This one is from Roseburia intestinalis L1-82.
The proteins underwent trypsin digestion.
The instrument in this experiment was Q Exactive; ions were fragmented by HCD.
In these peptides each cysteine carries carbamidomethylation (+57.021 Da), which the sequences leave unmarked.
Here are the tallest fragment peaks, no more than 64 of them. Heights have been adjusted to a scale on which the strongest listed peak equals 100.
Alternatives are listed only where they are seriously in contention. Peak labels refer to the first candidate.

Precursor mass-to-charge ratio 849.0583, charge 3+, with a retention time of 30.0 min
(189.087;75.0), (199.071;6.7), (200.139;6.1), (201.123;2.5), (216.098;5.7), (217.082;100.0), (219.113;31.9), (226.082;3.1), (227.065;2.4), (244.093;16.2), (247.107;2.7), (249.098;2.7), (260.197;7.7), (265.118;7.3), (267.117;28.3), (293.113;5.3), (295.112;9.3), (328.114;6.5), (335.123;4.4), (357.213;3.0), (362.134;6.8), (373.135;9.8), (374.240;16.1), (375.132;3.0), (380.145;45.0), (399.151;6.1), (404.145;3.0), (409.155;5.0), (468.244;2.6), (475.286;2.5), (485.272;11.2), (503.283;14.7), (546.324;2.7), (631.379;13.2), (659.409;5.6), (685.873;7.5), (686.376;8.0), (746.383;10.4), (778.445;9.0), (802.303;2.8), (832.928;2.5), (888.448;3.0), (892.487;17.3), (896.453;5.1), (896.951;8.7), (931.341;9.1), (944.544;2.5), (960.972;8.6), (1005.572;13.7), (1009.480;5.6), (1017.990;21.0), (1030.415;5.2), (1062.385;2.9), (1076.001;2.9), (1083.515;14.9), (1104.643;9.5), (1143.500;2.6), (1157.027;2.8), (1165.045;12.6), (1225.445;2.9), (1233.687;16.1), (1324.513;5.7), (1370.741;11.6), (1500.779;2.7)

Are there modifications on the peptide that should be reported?
None to report.

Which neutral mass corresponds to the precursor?
Applying (m/z − 1.00728) × 3 yields 2544.153 Da.

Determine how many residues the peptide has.
Peptide length = 20 residues.

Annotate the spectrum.
y2 260.197, y3 374.240, y4 503.283, y5 631.379, y6 778.445, y7 892.487, y8 1005.572, y9 1104.643, y10 1233.687, y11 1370.741, y11(2+) 685.873, y14(2+) 896.453, y15(2+) 960.972, y16(2+) 1017.990, y17(2+) 1083.515, y18(2+) 1165.045, b2 217.082, b3 380.145, y3-17 357.213, y4-18 485.272, y16-17(2+) 1009.480, b2-18 199.071, b3-18 362.134, a2 189.087, internal NE-28 216.098, internal NE-18 226.082, internal NE 244.093, internal EY-28 265.118, internal YM-28 267.117, internal EY 293.113, internal YM 295.112, internal NEE 373.135, internal MNE 375.132, internal YMN 409.155, y11(2+) 13C 686.376, y14(2+) 13C 896.951

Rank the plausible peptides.
SEYMNEEYEHEVINFKENIK
Est. probability: 0.99

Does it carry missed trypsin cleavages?
The peptide has 1, after K16.

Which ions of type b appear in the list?
b2 and b3.